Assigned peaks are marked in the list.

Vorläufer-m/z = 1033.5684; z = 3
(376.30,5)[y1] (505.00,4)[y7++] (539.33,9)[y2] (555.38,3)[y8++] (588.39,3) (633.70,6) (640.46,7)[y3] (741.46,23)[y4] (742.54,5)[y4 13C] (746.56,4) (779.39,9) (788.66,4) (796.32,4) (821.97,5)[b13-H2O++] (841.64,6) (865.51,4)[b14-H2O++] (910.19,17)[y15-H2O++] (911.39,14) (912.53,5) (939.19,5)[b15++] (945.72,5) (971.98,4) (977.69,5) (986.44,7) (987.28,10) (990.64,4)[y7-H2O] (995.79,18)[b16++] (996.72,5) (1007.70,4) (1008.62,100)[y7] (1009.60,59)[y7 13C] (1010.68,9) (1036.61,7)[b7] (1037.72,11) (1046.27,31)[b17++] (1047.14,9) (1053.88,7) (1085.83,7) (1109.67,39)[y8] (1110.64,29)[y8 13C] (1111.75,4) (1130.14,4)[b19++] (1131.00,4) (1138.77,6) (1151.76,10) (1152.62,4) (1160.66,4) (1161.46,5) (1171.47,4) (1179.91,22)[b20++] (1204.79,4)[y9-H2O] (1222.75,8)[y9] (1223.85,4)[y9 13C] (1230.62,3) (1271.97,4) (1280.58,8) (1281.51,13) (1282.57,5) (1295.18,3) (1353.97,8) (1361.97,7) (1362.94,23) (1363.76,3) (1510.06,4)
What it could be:
1. TFTVTEK(+229.16)PEVIDASELTPAVTTYK(+229.16): very high, 99%
Modified residues: a TMT 6/10/11-plex tag on K7 and a TMT 6/10/11-plex tag on K24
Formula: C135[13C]8H230N28[15N]2O45
Precursor mass error: -0.2 ppm
Matched intensity: 62%
Cleavages seen: 9 of 23
Organism: Streptococcus sp.
Order taken from the database: T1-K7, P8-E15, P18-A19

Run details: Organism(s): Homo sapiens. The sample: extract: KDM4C chromatin immunoprecipitation (RIME). enzyme=trypsin. Instrument and fragmentation method: LTQ Orbitrap Velos, CID. Fragments were measured at unit resolution, so match them within 0.5 m/z.